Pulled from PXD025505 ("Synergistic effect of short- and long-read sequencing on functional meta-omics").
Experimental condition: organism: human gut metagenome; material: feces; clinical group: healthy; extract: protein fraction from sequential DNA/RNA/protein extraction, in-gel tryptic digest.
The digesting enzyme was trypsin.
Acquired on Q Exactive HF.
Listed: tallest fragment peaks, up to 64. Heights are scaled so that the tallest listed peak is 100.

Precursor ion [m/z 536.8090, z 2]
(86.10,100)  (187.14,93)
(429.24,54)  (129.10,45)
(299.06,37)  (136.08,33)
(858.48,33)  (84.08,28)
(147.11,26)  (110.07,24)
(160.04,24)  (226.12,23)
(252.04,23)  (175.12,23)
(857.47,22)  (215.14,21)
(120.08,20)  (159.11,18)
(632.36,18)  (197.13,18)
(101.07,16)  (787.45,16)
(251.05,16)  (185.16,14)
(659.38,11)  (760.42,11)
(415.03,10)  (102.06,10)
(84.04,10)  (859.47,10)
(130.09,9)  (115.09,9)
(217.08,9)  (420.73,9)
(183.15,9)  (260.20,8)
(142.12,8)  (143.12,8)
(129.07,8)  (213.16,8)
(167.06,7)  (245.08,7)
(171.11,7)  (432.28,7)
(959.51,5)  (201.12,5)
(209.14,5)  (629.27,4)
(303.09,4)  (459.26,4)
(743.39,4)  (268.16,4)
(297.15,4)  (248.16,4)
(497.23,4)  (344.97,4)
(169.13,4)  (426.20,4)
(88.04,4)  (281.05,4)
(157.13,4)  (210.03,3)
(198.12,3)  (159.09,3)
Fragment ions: y1 (175.12); y4 (459.26); y6 (659.38); y8 (787.45); y9 (858.48); y10 (959.51); b2 (215.14); y9-H2O²⁺ (420.73); b2-H2O (197.13); b3-H2O (268.16); a2 (187.14); immonium L/I (86.10)
First choice: ITAGASLVNAR (45%); LTAGASLVNAR (45%)
I/L variants: identical fragment masses.
Likely co-fragmented peptide: TIPQAEALTK (2+), giving y1 (147.11); y2 (248.16); y4 (432.28); y6 (632.36); y7 (760.42); y8 (857.47)